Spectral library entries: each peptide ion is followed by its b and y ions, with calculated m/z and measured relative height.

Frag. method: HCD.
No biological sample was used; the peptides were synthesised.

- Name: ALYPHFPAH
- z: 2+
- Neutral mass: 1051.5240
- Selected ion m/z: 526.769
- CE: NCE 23
Peak m/z  I         Ion
-----------------------------
156.077   55        y1
185.128   22        b2
227.114   2         y2
304.651   19        y5++
324.167   13        y3
348.192   20        b3
353.177   84        y6++
434.709   79        y7++
471.235   9         y4
491.251   6         y8++
582.303   4         b5
608.294   10        y5
705.347   100       y6
729.372   6         b6
826.425   17        b7
868.410   23        y7
897.462   27        b8
//

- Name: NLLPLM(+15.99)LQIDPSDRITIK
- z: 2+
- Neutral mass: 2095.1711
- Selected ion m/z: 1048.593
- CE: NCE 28
Peak m/z  I         Ion
-----------------------------
147.113   2         y1
228.134   20        b2
260.197   2         y2
341.218   26        b3
630.430   8         y5
878.487   100       y15++
929.541   57        y8
935.029   18        y16++
1044.568  11        y9
1052.617  3         b9
1157.652  4         y10
1167.644  10        b10
1285.711  7         y11
1398.795  3         y12
1755.967  11        y15
//

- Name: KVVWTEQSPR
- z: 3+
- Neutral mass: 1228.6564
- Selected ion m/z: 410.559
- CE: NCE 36
Peak m/z  I         Ion
-----------------------------
136.589   7         y2++
175.119   45        y1
180.106   2         y3++
228.171   7         b2
272.172   52        y2
327.239   16        b3
359.204   59        y3
452.220   8         y7++
487.262   100       y4
513.318   7         b4
614.366   8         b5
616.305   30        y5
717.353   11        y6
743.409   2         b6
//